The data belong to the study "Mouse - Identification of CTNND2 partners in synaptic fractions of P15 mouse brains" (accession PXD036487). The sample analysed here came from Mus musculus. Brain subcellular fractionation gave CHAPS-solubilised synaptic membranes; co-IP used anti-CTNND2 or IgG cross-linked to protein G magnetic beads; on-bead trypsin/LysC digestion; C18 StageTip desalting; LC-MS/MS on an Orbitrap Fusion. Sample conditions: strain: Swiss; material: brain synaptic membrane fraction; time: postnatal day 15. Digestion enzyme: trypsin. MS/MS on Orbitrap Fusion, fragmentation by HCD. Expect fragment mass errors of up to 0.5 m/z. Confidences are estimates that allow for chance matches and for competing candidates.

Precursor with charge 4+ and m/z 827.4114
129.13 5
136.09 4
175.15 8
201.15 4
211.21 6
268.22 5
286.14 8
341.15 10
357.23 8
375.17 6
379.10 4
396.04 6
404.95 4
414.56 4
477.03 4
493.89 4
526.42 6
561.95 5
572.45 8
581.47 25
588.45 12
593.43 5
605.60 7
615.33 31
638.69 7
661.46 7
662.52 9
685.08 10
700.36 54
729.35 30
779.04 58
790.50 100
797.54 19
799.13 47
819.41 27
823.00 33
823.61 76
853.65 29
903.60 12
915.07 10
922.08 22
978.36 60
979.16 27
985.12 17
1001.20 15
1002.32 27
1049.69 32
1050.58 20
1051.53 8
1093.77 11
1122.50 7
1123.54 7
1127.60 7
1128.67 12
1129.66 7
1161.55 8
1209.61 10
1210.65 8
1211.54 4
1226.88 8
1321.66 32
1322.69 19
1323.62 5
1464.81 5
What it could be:
#1 DSTAPQRVPVASPSAHNISSSSGAPDRTNFPR	0.99
Error: +0.8 ppm | Intensity explained: 50% | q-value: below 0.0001 | Protein match: Isoform 3 of Serine/threonine-protein kinase MARK2 (Mark2, Q05512-3) | Organism: Mus musculus | Stretches of unproven order: D1-A4, P5-V8, S14-A15, N17-I18, S19-D26, R27-P31
Peak assignments:
  175.15 y1+
  286.14 b3-H2O+
  357.23 b4-H2O+
  375.17 b4+
  396.04 y6++
  477.03 b9++
  526.42 b10++
  561.95 b11++
  605.60 b12++
  615.33 y17+++
  700.36 y20+++
  729.35 y21+++
  790.50 y6+
  823.00 precursor-H2O++++
  853.65 y16++
  915.07 b18++
  922.08 y17++
  978.36 y28+++
  1001.20 y19++
  1002.32 y8+ or b20++
  1049.69 y20++
  1122.50 b11+
  1128.67 y22++
  1209.61 b12+
  1210.65 b12+ iso1
  1226.88 y24++
  1464.81 b15+